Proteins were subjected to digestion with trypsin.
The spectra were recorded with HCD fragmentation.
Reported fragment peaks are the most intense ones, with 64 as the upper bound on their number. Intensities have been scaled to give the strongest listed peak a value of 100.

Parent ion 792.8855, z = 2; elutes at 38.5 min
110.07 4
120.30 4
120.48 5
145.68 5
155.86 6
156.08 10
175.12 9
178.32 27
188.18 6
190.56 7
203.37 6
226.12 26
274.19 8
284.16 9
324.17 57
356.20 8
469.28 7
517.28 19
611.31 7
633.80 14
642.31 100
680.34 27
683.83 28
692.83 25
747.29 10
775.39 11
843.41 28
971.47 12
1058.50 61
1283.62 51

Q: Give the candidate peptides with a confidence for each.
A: ISTPQSQYYGGEVR
Confidence: near certain, 99%

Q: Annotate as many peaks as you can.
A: 175.12 [y1], 226.12 [int(PQ)], 274.19 [y2], 284.16 [b3-18], 517.28 [y5], 633.80 [y11-17(2+)], 642.31 [y11(2+)], 680.34 [y6], 683.83 [y12-18(2+)], 692.83 [y12(2+)], 843.41 [y7], 971.47 [y8], 1058.50 [y9], 1283.62 [y11]

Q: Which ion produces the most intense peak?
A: The peak at m/z 642.31 comes from y11(2+), that is, the last 11 residues (PQSQYYGGEVR), charge 2+.

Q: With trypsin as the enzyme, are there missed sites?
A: None present.

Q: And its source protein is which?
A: Cytochrome b-c1 complex subunit 2, mitochondrial (FGENESH: predicted gene_17.68, A0A0K3CP13, Rhodotorula toruloides), residues 234 to 247; the same sequence is also encoded elsewhere (other genes: 3).